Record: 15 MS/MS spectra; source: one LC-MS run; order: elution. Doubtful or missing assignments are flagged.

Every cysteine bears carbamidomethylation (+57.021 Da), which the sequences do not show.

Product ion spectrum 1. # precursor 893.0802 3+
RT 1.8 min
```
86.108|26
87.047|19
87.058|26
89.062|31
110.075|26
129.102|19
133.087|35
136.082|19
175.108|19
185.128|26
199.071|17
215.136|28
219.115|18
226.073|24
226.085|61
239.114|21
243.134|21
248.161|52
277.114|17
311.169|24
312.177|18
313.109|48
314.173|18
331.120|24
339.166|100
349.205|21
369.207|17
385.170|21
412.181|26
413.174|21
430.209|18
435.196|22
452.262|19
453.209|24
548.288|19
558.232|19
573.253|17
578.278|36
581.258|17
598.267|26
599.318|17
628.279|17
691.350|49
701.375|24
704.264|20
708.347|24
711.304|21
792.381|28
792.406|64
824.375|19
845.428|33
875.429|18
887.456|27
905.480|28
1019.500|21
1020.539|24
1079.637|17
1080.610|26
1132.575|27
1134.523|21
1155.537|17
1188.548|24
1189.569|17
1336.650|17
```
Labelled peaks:
  248.161 y2
  349.205 y3
  175.108 y3(2+)
  578.278 y5
  691.350 y6
  792.406 y7
  905.480 y8
  331.120 b3
  129.102 y1-H2O
  226.085 b2-H2O
  313.109 b3-H2O
  412.181 b4-H2O
  413.174 b4-NH3
Plausible peptides:
- ENSVQSSFESADTYLNITLNDTTK, 90%
Modifications: none
Matched intensity: 28%
Bond coverage: 7 of 23

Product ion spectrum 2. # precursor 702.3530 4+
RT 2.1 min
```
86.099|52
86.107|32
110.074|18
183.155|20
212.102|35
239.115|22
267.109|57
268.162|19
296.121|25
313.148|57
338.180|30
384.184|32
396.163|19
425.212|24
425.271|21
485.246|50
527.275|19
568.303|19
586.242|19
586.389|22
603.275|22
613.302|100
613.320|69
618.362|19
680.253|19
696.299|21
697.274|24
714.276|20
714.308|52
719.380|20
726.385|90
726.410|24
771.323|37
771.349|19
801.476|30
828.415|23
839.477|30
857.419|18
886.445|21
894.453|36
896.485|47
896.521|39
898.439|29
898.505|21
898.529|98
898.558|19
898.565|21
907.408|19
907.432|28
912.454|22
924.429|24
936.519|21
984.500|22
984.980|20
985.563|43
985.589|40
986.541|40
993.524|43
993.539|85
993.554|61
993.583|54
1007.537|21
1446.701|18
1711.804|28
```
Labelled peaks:
  338.180 y2
  485.246 y3
  613.302 y4
  726.385 y5
  839.477 y6
  896.485 y7
  993.554 y8
  267.109 b2
  771.323 b6
  907.432 b15(2+)
  396.163 b3-H2O
  898.439 b15-H2O(2+)
  239.115 a2
  268.162 internal-PGL
  313.148 internal-GTPG
  110.074 imm(H)
Plausible peptides:
- HEFIDELPLREEFGTPGLLQFYR, 90%
Modifications: none
Matched intensity: 32%
Bond coverage: 9 of 22

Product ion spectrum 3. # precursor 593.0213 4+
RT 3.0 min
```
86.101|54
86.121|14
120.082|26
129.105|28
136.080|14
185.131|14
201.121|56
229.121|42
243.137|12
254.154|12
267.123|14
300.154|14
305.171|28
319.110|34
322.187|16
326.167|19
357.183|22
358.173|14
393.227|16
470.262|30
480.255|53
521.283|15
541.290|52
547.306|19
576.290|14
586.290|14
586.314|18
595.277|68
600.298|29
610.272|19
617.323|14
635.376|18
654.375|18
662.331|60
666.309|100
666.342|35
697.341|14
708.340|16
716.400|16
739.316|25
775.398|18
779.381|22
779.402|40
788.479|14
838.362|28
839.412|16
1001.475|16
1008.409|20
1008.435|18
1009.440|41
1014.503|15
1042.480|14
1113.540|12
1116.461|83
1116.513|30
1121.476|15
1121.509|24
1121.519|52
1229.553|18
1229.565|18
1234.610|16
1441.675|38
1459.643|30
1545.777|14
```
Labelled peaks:
  322.187 y2
  393.227 y3
  480.255 y4
  595.277 y5
  666.309 y6
  779.402 y7
  229.121 b2
  739.316 b6
  1116.461 b9
  1229.565 b10
  1459.643 b12
  201.121 a2
  300.154 internal-LAD
  120.082 imm(F)
Plausible peptides:
- VEMNHQVYDIETMLADSAFR, 99%
Modifications: none
Matched intensity: 34%
Bond coverage: 11 of 19

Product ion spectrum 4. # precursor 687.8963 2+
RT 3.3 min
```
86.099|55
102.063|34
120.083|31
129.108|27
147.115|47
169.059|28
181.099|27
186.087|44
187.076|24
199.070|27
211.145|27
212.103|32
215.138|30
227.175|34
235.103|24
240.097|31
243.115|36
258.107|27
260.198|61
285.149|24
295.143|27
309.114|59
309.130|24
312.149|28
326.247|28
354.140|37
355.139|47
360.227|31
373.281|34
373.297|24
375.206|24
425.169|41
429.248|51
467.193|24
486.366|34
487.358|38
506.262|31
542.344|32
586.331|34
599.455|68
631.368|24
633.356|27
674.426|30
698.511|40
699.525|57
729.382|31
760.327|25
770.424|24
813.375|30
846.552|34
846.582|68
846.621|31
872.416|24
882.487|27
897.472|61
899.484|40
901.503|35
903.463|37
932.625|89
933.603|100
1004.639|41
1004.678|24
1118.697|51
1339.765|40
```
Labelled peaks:
  147.115 y1
  260.198 y2
  373.281 y3
  486.366 y4
  599.455 y5
  698.511 y6
  932.625 y8
  258.107 b3
  169.059 b2-H2O
  240.097 b3-H2O
  354.140 b4-H2O
  872.416 b9-NH3
  326.247 internal-VLL
  360.227 internal-FVL
  86.099 imm(L/I)
  120.083 imm(F)
Plausible peptides:
- EGANASFVLLLLK, 99%
Modifications: none
Matched intensity: 28%
Bond coverage: 8 of 12

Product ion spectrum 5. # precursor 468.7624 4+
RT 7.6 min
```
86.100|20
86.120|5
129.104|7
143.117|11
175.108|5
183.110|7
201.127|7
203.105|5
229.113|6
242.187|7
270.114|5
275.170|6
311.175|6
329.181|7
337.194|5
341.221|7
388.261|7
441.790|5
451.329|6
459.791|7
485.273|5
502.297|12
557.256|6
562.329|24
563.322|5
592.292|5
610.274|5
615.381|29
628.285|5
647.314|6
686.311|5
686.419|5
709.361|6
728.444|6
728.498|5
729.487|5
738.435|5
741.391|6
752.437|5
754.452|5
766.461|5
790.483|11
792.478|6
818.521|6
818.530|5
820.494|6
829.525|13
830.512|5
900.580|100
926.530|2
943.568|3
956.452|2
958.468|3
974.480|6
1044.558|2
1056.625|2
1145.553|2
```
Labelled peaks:
  275.170 y2
  388.261 y3
  502.297 y4
  615.381 y5
  829.525 y7
  943.568 y8
  1056.625 y9
  485.273 y4-NH3
  926.530 y8-NH3
  557.256 b6-H2O
  686.311 b7-NH3
  143.117 a2
  329.181 internal-LNT
Plausible peptides:
- AVTTSDQILNTLLNLKQ, 90%
Modifications: none
Matched intensity: 23%
Bond coverage: 7 of 16

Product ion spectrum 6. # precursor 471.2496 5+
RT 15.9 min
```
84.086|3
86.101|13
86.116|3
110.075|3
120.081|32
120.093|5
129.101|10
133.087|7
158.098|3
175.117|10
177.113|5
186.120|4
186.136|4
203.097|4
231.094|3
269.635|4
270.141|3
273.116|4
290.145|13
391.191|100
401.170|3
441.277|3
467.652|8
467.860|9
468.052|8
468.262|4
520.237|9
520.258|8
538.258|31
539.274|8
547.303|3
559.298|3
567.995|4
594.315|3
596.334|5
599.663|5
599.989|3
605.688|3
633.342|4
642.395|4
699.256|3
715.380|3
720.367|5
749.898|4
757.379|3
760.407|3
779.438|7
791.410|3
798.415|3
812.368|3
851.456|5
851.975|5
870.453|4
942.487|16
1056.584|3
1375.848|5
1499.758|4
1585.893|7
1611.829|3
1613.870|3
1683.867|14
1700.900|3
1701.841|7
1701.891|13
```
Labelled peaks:
  175.117 y1
  290.145 y2
  391.191 y3
  538.258 y4
  269.635 y4(2+)
  186.120 b2
  779.438 b7
  942.487 b8
  1701.891 b15
  851.456 b15(2+)
  273.116 y2-NH3
  520.258 y4-H2O
  633.342 y5-H2O
  720.367 y6-H2O
  791.410 y7-H2O
  270.141 b3-NH3
  1683.867 b15-H2O
  467.652 precursor-H2O(5+)
  120.081 imm(F)
Plausible peptides:
- GKTELIHYIKSCLASLFTDR, 90%
Modifications: only the fixed ones
Matched intensity: 58%
Bond coverage: 8 of 19

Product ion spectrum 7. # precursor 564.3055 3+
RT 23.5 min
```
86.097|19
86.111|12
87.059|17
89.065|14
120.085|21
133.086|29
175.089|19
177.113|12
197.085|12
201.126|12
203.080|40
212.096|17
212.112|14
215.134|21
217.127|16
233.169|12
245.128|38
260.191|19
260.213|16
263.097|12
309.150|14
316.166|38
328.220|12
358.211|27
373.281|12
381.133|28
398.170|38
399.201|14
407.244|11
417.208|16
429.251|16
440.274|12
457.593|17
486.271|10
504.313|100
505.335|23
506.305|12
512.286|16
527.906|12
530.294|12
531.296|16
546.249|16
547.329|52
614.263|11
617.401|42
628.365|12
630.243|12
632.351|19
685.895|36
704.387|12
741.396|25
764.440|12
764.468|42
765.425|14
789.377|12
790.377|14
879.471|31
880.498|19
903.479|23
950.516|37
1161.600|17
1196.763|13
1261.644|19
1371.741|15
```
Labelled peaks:
  260.191 y2
  504.313 y4
  617.401 y5
  764.468 y6
  950.516 y8
  1161.600 y10
  203.080 b2
  316.166 b3
  429.251 b4
  530.294 b5
  741.396 b7
  512.286 b5-H2O
  175.089 a2
  328.220 internal-IIT
  358.211 internal-FLP
  86.097 imm(L/I)
Plausible peptides:
- MAIITPNADFLPFLK, 99%
Modifications: none
Matched intensity: 36%
Bond coverage: 9 of 14

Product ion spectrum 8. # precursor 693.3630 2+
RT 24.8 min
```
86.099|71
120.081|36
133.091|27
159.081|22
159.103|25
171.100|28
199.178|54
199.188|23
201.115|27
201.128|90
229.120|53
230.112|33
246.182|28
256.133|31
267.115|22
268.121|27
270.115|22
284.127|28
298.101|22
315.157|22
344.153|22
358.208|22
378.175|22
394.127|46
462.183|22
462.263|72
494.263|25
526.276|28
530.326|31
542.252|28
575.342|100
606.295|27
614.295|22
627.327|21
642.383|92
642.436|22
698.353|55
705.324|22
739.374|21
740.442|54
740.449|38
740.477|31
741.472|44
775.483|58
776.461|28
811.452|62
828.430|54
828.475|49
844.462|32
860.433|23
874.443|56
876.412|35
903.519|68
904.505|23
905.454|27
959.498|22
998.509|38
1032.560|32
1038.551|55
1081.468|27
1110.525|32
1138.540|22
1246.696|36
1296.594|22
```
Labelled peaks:
  526.276 y4
  627.327 y5
  698.353 y6
  811.452 y7
  120.081 imm(F)
Plausible peptides:
- SM(+15.99)INILATFFGR, 90%
Modifications: oxidation on M2
Matched intensity: 9%
Bond coverage: 4 of 11

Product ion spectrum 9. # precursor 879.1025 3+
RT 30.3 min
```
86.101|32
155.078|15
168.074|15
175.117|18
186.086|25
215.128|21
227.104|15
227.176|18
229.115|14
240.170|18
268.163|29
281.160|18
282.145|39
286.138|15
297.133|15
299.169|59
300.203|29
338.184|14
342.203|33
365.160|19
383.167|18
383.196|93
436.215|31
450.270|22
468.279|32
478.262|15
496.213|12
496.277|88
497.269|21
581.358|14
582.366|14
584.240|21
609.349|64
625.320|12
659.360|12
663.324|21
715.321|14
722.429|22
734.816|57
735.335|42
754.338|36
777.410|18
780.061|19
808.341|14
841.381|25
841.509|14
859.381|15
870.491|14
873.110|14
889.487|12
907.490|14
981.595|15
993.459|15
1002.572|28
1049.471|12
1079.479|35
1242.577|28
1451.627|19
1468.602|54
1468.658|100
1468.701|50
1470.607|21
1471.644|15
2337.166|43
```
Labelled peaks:
  175.117 y1
  227.104 y3(2+)
  584.240 y4
  754.338 y6
  1079.479 y9
  1242.577 y10
  1468.658 y12
  734.816 y12(2+)
  2337.166 y20
  186.086 b2
  299.169 b3
  1451.627 y12-NH3
  168.074 b2-H2O
  281.160 b3-H2O
  282.145 b3-NH3
  436.215 b5-NH3
  777.410 b8-NH3
  1002.572 b10-H2O
  873.110 precursor-H2O(3+)
  268.163 internal-GLP
  286.138 internal-GLD
  342.203 internal-LDL
  383.167 internal-STHG
Plausible peptides:
- QGLPGLDLIIFPEYSTHGIMYDR, 90%
Modifications: none
Matched intensity: 42%
Bond coverage: 9 of 22

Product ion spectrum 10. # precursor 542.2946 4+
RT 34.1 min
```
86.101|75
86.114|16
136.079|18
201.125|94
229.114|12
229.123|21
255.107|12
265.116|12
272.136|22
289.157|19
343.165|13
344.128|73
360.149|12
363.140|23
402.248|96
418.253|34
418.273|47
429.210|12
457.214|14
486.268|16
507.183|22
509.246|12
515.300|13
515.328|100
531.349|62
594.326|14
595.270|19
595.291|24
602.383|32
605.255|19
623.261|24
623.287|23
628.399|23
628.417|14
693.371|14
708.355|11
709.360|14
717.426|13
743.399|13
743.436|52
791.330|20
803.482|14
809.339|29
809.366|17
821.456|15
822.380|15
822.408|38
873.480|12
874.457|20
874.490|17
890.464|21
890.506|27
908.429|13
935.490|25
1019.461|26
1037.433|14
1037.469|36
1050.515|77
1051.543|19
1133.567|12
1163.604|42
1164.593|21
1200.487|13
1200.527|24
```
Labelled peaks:
  418.273 y4
  531.349 y5
  602.383 y6
  890.506 y9
  343.165 b3
  1050.515 b10
  1163.604 b11
  873.480 y9-NH3
  201.125 a2
  360.149 internal-SSNA
Plausible peptides:
- DLNLSGHIAEILSSNAISALK, 90%
Modifications: none
Matched intensity: 24%
Bond coverage: 7 of 20

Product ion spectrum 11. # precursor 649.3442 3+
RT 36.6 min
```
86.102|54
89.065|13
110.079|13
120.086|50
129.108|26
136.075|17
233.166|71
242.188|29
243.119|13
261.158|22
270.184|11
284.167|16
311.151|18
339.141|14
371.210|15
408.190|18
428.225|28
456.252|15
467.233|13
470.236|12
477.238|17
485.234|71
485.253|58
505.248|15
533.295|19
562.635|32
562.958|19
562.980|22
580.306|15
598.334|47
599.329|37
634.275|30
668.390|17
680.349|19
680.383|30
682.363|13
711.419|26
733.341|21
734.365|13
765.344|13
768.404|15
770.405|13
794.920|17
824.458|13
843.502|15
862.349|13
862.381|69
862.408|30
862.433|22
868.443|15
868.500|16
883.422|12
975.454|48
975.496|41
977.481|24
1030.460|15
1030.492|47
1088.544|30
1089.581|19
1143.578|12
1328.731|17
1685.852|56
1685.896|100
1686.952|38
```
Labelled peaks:
  284.167 y2
  371.210 y3
  428.225 y4
  485.253 y5
  598.334 y6
  711.419 y7
  1328.731 y12
  794.920 y14(2+)
  1685.896 y15
  562.635 y15(3+)
  261.158 b2
  467.233 y5-H2O
  975.496 b8-H2O
  233.166 a2
  339.141 internal-GGSH
  408.190 internal-PYF
  505.248 internal-PPYF
  765.344 internal-PYFEVE
  136.075 imm(Y)
Plausible peptides:
- FLPPYFEVELLLGGSHK, 99%
Modifications: none
Matched intensity: 34%
Bond coverage: 9 of 16

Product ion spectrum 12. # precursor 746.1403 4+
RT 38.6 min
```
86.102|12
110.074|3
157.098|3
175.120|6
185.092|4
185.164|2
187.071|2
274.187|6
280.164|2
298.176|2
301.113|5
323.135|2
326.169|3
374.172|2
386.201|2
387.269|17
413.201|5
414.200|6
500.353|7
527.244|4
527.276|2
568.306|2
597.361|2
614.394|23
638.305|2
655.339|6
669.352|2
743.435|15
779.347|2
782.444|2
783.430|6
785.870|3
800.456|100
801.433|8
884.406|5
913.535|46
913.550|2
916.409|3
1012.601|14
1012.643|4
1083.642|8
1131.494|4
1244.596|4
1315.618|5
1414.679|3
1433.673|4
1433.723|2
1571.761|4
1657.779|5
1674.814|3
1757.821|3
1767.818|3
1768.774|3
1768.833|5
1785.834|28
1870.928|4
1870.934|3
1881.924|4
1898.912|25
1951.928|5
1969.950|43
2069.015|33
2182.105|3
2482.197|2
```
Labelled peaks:
  175.120 y1
  274.187 y2
  387.269 y3
  500.353 y4
  614.394 y5
  743.435 y6
  800.456 y7
  913.550 y8
  1012.601 y9
  1083.642 y10
  185.092 b2
  298.176 b3
  413.201 b4
  527.244 b5
  655.339 b6
  1433.673 b12
  785.870 b13(2+)
  1657.779 b14
  1785.834 b15
  1898.912 b16
  1969.950 b17
  2069.015 b18
  2182.105 b19
  2482.197 b22
  597.361 y5-NH3
  782.444 y7-H2O
  783.430 y7-NH3
  280.164 b3-H2O
  638.305 b6-NH3
  1767.818 b15-H2O
  1768.833 b15-NH3
  884.406 b15-H2O(2+)
  1951.928 b17-H2O
  157.098 a2
  1870.928 a16
  187.071 internal-GE
  301.113 internal-GEN
  326.169 internal-PLD
  374.172 internal-PFE
  568.306 internal-PLDNK
Plausible peptides:
- SPLDNKPFEEYLHSQIAVIGENILVR, 99%
Modifications: none
Matched intensity: 76%
Bond coverage: 19 of 25

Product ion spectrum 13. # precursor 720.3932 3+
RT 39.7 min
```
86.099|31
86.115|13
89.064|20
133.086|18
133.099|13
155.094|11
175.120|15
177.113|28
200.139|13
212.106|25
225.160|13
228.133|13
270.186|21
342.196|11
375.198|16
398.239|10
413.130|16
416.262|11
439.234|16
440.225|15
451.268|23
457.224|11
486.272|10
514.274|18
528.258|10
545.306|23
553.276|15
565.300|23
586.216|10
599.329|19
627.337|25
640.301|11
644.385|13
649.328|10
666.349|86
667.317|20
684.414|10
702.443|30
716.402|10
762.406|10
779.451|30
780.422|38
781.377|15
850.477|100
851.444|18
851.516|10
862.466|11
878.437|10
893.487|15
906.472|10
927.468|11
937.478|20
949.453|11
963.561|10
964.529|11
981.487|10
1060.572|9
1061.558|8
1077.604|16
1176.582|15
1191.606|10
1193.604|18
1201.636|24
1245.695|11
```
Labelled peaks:
  175.120 y1
  451.268 y3
  565.300 y4
  666.349 y5
  779.451 y6
  850.477 y7
  963.561 y8
  1077.604 y9
  270.186 b3
  644.385 b6
  649.328 y5-NH3
  762.406 y6-NH3
  1060.572 y9-NH3
  514.274 b5-NH3
  553.276 internal-PNLNN
  86.099 imm(L/I)
Plausible peptides:
- VAVFNLPNLNNLAITNYIR, 50%
- VAVFNLPNLNNLAITNYLR, 50%

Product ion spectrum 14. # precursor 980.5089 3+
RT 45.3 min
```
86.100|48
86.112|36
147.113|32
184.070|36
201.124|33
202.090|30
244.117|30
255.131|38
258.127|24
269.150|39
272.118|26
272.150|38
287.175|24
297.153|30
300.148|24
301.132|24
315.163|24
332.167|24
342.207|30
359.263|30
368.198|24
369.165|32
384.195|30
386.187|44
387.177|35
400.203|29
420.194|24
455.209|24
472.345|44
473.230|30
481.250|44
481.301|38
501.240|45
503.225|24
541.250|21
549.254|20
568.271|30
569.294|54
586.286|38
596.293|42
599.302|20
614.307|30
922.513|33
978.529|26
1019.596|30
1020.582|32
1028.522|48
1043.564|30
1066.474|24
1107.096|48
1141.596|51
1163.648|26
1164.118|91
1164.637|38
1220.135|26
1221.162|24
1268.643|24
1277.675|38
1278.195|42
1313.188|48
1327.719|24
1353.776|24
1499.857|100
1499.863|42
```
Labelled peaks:
  147.113 y1
  359.263 y3
  472.345 y4
  922.513 y8
  1019.596 y9
  1499.857 y13
  978.529 y17(2+)
  1107.096 y19(2+)
  1163.648 y20(2+)
  1277.675 y22(2+)
  1313.188 y23(2+)
  315.163 b4
  501.240 b6
  614.307 b7
  184.070 b3-H2O
  297.153 b4-H2O
  368.198 b5-H2O
  596.293 b7-H2O
  473.230 a6
Plausible peptides:
- GGSIADIIQEGWNVPNRIPYASELLVK, 90%
Modifications: none
Matched intensity: 32%
Bond coverage: 12 of 26

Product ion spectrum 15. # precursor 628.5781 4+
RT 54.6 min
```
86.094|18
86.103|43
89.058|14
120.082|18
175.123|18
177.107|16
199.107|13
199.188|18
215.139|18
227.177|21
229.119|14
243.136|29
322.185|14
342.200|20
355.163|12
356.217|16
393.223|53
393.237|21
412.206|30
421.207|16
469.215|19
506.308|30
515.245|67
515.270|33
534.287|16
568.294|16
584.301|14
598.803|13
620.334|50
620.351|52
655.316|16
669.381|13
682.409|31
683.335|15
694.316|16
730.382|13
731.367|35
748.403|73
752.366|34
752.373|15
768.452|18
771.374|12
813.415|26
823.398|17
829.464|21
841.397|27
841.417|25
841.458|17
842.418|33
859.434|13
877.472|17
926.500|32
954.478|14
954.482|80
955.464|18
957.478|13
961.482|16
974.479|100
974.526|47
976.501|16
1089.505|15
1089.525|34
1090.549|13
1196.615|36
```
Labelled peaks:
  322.185 y2
  393.223 y3
  506.308 y4
  620.351 y5
  748.403 y6
  974.479 y8
  1089.525 y9
  515.245 b5
  683.335 b7
  841.417 b9
  421.207 b9(2+)
  954.482 b10
  534.287 b11(2+)
  1196.615 b12
  598.803 b12(2+)
  731.367 y6-NH3
  859.434 y7-H2O
  957.478 y8-NH3
  752.366 b8-H2O
  823.398 b9-H2O
  412.206 b9-H2O(2+)
  813.415 a9
  926.500 a10
  342.200 internal-ILD
  356.217 internal-LLE
  86.094 imm(L/I)
  120.082 imm(F)
Plausible peptides:
- SVRGDPASALLEILDPEQNIAFR, 99%
Modifications: none
Matched intensity: 54%
Bond coverage: 13 of 22

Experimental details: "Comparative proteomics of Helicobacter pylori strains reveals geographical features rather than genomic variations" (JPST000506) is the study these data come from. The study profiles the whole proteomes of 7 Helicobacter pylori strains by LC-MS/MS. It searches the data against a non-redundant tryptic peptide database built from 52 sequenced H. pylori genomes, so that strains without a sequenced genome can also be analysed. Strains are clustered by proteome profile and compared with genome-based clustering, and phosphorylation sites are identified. Recorded for this sample: organism: Helicobacter pylori. The protease used was trypsin.